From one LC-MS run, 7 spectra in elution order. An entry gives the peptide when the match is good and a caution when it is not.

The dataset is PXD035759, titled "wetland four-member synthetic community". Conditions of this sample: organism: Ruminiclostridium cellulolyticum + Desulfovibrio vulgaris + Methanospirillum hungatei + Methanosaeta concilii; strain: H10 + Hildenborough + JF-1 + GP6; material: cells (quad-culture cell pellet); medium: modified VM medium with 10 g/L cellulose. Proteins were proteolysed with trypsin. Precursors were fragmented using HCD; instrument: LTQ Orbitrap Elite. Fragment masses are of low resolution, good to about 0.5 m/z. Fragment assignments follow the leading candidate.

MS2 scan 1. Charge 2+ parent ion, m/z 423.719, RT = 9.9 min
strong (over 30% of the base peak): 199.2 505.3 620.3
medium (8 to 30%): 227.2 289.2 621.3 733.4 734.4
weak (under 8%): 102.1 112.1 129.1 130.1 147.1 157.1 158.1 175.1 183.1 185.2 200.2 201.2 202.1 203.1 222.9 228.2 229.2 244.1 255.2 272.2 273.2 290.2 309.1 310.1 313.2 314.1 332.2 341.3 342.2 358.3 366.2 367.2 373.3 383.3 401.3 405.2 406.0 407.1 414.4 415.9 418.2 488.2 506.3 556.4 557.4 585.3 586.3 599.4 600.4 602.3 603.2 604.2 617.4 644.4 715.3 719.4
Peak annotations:
175.1  y1 +R
289.2  y2 +N
505.3  y4 +SE
620.3  y5 +D
733.4  y6 +I
227.2  b2 +II
272.2  y2-NH3
602.3  y5-H2O
603.2  y5-NH3
199.2  a2
506.3  y4 iso1
604.2  y5-NH3 iso1
621.3  y5 iso1
734.4  y6 iso1
Putative IDs:
1. IIDSENR: very strong
Backbone bonds with an ion: 5 of 6; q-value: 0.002

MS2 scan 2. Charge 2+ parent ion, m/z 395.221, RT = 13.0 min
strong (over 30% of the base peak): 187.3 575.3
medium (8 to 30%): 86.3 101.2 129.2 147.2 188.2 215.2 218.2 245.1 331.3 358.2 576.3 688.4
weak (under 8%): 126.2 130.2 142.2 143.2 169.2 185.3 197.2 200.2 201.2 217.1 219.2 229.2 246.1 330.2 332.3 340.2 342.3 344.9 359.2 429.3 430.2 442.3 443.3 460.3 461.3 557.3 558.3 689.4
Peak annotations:
147.2  y1 +K
218.2  y2 +A
331.3  y3 +I
460.3  y4 +E
575.3  y5 +D
688.4  y6 +I
215.2  b2 +TI
330.2  b3 +D
129.2  y1-H2O
200.2  y2-H2O
442.3  y4-H2O
187.3  a2
86.3  imm(L/I)
461.3  y4 iso1
576.3  y5 iso1
689.4  y6 iso1
Putative IDs:
1. TIDEIAK: strong
Backbone bonds with an ion: 6 of 6; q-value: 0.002

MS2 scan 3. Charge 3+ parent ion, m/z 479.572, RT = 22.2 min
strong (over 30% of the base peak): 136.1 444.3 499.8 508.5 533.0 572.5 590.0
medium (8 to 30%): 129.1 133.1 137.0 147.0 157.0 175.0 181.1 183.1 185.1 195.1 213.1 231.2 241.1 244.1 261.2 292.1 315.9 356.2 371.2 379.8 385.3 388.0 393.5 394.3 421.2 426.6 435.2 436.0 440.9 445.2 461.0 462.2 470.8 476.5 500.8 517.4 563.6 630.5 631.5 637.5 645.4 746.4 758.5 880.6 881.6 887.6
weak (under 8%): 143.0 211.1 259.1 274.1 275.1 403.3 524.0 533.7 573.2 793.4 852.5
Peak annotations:
147.0  y1 +K
261.2  y2 +N
645.4  y5 +DRL
758.5  y6 +L
379.8  y6++
887.6  y7 +E
444.3  y7++
508.5  y8++ +Q
590.0  y9++ +Y
259.1  b2 +EE
129.1  y1-H2O
356.2  y3-H2O
241.1  b2-H2O
231.2  a2
136.1  imm(Y)
Putative IDs:
1. EEYQELDRLNK: very strong
Backbone bonds with an ion: 7 of 10; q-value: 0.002

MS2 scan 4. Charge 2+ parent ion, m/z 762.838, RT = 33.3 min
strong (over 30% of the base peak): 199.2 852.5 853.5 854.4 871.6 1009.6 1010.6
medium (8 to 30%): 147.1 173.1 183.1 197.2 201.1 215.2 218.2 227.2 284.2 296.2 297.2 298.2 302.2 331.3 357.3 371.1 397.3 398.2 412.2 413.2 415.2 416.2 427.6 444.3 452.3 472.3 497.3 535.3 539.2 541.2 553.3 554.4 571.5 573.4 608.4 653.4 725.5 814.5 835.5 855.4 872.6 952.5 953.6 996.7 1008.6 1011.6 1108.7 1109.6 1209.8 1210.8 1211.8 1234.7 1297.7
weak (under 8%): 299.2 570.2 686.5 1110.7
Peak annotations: no ion series assigned
Putative IDs: not identified

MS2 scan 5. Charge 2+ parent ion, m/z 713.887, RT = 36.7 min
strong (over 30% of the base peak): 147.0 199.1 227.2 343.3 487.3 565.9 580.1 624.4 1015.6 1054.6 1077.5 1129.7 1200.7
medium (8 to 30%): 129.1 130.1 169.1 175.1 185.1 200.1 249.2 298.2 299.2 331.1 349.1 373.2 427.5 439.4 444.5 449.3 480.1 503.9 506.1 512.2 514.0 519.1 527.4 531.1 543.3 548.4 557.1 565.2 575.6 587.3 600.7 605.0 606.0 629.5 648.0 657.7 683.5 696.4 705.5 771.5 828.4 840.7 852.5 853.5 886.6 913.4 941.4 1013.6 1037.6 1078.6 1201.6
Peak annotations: no ion series assigned
Putative IDs: not identified

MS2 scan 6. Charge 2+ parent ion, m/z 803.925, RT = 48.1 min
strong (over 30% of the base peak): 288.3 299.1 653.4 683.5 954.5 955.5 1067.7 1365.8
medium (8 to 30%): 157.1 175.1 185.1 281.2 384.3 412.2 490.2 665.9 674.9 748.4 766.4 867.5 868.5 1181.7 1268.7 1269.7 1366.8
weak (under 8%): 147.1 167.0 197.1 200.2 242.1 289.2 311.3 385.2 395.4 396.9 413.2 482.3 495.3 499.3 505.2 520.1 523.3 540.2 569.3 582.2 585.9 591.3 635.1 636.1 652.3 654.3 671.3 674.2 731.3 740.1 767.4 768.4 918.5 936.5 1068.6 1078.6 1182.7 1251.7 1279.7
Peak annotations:
147.1  y1 +K
954.5  y8
1181.7  y10 +AR
591.3  y10++
1268.7  y11 +S
635.1  y11++
1365.8  y12 +P
683.5  y12++
653.4  b6
936.5  y8-H2O
1251.7  y11-NH3
311.3  a3
654.3  b6 iso1
955.5  y8 iso1
1182.7  y10 iso1
1269.7  y11 iso1
1366.8  y12 iso1
Putative IDs:
1. LKPSARVFDTSEEK: weak
2. GGPVANNGRIAYVYR: very weak
The fragments do not clearly separate these candidates.

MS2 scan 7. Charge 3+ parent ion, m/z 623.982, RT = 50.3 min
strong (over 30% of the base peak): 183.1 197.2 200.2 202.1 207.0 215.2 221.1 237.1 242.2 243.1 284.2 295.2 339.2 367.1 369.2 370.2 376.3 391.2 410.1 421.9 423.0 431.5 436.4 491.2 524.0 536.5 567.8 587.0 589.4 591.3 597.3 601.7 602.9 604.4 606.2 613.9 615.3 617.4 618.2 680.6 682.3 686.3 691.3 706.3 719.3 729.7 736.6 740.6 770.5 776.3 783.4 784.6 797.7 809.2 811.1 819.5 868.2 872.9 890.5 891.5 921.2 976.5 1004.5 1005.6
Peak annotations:
284.2  y2 +HK
567.8  y9++
740.6  y12++ +VFV
797.7  y13++ +N
391.2  b3 +M[Oxidation]EN
618.2  precursor-H2O+++
Putative IDs:
1. M[Oxidation]ENVFVFDHPLIQHK: weak